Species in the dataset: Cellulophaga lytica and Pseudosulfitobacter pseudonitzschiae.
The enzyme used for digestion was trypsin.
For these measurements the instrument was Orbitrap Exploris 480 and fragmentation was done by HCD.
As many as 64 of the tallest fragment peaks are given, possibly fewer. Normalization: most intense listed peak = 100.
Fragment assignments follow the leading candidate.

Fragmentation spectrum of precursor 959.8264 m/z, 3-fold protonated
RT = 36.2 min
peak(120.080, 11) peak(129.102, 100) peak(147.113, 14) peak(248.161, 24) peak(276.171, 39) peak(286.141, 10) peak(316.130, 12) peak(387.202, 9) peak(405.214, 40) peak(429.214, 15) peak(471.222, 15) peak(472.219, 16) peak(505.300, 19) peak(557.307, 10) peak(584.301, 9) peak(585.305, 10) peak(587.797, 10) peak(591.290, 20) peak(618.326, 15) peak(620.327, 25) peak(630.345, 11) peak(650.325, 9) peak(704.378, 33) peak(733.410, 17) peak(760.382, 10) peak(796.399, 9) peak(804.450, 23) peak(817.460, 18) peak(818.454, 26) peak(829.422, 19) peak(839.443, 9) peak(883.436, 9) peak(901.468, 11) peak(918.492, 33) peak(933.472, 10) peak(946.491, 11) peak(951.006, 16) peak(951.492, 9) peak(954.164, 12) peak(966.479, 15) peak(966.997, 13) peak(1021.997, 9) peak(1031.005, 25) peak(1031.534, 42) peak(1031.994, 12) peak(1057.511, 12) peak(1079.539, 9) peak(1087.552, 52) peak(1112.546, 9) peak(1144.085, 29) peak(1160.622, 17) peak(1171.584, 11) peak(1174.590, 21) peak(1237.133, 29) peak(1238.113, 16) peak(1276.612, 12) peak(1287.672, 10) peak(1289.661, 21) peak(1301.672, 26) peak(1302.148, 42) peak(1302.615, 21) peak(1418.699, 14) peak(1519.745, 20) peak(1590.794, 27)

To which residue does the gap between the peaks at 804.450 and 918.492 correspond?
Gap: 114.042 | Match: asparagine (N) | Residue mass: 114.043

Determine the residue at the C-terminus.
Lysine (K)

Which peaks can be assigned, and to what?
147.113 y1 +K, 248.161 y2 +T, 505.300 y4 +KE, 620.327 y5 +D, 733.410 y6 +I, 804.450 y7 +A, 918.492 y8 +N, 1160.622 y10 +EL, 1289.661 y11 +E, 1418.699 y12 +E, 1519.745 y13 +T, 760.382 y13^2, 1590.794 y14 +A, 966.479 y17^2 +NNI, 1031.005 y18^2 +E, 1087.552 y19^2 +I, 1144.085 y20^2 +I, 1237.133 y21^2 +W, 1301.672 y22^2 +E, 276.171 b2 +FK, 405.214 b3 +E, 591.290 b4 +W, 704.378 b5 +I, 817.460 b6 +I, 946.491 b7 +E, 1174.590 b9 +NN, 587.797 b9^2, 1287.672 b10 +I, 129.102 y1-18, 901.468 y8-17, 1021.997 y18-18^2, 387.202 b3-18, 954.164 precursor-17^3, 316.130 int(EW), 429.214 int(EWI), 471.222 int(IENN), 557.307 int(KEWI), 120.080 imm. F

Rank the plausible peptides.
FKEWIIENNIATEEELNAIDKETK, 0.99

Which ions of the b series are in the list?
b2, b3, b4, b5, b6, b7, b9 and b10.